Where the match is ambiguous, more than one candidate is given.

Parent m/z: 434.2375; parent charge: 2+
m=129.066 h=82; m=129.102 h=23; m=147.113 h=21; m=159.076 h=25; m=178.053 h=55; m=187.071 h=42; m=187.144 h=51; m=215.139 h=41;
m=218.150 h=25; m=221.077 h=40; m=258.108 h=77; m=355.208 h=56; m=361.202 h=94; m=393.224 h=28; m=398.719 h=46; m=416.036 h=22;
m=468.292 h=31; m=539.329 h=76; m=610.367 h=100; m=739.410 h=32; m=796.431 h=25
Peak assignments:
ion	m/z
y1+	147.113
y2+	218.150
y3+	355.208
y4+	468.292
y5+	539.329
y6+	610.367
y7+	739.410
y8+	796.431
y8++	398.719
b2+	129.066
b3+	258.108
y1-H2O+	129.102
y7-H2O++	361.202
internal GE-CO	159.076
internal GE	187.071
internal AALH	393.224
Potential peptides:
- AGEAALHAK (99%)
PTMs: none | Formula: C37H62N12O12 | Calculated monoisotopic mass: 866.4610 Da | Precursor mass error: -0.7 ppm | Share of listed intensity explained: 79% | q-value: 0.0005 | Order not fixed by the main ion series: none

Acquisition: Conditions of this sample: material: biological traces on historical clothing; extract: SDS-PAGE single band, trypsin digest. The digestion used trypsin. Measurements were performed with Orbitrap Astral as the instrument.